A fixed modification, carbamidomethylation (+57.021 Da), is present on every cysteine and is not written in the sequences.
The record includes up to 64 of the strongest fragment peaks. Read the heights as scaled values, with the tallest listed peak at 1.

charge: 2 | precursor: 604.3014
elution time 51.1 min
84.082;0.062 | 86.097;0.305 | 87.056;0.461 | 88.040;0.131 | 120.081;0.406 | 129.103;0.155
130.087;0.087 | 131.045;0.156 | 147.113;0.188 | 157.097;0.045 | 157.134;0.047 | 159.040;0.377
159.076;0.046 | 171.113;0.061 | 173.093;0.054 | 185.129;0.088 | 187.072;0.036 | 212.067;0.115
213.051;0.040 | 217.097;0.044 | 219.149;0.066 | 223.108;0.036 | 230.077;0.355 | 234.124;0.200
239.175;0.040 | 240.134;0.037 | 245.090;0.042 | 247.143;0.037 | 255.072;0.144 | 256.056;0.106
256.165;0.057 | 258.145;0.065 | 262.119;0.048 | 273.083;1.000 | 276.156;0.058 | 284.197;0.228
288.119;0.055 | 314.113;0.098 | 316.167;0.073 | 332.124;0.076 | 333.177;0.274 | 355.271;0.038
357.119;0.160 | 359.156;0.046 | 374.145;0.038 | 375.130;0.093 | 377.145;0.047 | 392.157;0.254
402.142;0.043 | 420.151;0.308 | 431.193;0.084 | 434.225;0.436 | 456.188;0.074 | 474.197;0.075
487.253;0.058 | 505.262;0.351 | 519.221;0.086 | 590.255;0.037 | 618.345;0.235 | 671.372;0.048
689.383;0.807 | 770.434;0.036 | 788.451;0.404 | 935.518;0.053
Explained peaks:
84.08: imm(K-NH3)
86.10: imm(L/I)
87.06: imm(N)
88.04: imm(D)
120.08: imm(F)
129.10: y1-H2O
130.09: y1-NH3
131.05: a1
147.11: y1
157.13: int. AL-CO
159.04: b1
159.08: int. TG
171.11: int. VA
173.09: int. AT
185.13: int. AL
187.07: int. GE
219.15: int. FV-CO
234.12: int. NF-CO
245.09: a2
247.14: int. FV
255.07: b2-H2O
256.06: b2-NH3
256.17: int. ALA
258.15: y2-H2O
262.12: int. NF
273.08: b2
276.16: y2
284.20: int. VAL
288.12: int. TGE
333.18: y3
359.16: int. ATGE
392.16: a3
402.14: b3-H2O
420.15: b3
434.23: y4
487.25: y5-H2O
505.26: y5
519.22: b4
590.26: b5
618.35: y6
671.37: y7-H2O
689.38: y7
770.43: y8-H2O
788.45: y8
935.52: y9
Potential peptides:
#1 (carb)-DNFVALATGEK (99%)
Chemical formula: C52H82N14O19 | Precursor mass error: +0.1 ppm | From protein: Peptidyl-prolyl cis-trans isomerase B (PPIB, P23284)

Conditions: organism=Homo sapiens. Sample details: material: lung tissue; clinical group: lung squamous cell carcinoma tumor; method: label-free LC-MS/MS, Q Exactive, basic reversed-phase fractionation; fraction: bRPLC fraction 11. Fragmentation | HCD.